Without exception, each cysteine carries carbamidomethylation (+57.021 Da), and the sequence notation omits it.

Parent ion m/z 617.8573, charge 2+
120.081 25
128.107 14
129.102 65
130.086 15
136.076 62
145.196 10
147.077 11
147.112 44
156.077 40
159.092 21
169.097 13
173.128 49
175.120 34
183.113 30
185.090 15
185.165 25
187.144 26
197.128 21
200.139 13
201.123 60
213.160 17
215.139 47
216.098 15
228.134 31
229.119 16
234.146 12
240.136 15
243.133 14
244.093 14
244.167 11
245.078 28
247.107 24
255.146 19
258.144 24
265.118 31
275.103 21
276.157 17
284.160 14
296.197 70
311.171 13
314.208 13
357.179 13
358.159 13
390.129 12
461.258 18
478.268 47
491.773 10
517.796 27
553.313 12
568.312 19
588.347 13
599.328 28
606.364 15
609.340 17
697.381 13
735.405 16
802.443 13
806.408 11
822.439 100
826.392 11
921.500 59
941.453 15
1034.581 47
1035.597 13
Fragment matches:
* 120.081 = imm. F
* 129.102 = y1-H2O+
* 130.086 = y1-NH3+
* 147.112 = y1+
* 173.128 = a2+
* 183.113 = b2-H2O+
* 185.165 = int. LV-CO
* 201.123 = b2+
* 213.160 = int. LV
* 234.146 = y2+
* 240.136 = int. EK-H2O
* 258.144 = int. EK
* 296.197 = b3-H2O+
* 314.208 = b3+
* 461.258 = y8++
* 478.268 = y4+
* 517.796 = y9++
* 588.347 = y5-H2O+
* 606.364 = y5+
* 609.340 = p-NH3++
* 735.405 = y6+
* 822.439 = y7+
* 921.500 = y8+
* 1034.581 = y9+
Match: ISLVSEKPFSK (0.99)
Mods: none
Elemental formula: C57H95N13O17
Monoisotopic mass: 1233.6969 Da
Matched intensity: 51%
Backbone bonds with an ion: 8 of 10
Order not fixed by the main ion series: I1-S2, P8-F9

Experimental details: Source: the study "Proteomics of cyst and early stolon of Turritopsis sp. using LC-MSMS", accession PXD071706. Recorded for this sample: organism: Turritopsis sp; material: early stolon; treatment: mechanical injury. The sample was digested using trypsin. The measurements used LTQ Orbitrap as the mass spectrometer and HCD for fragmentation.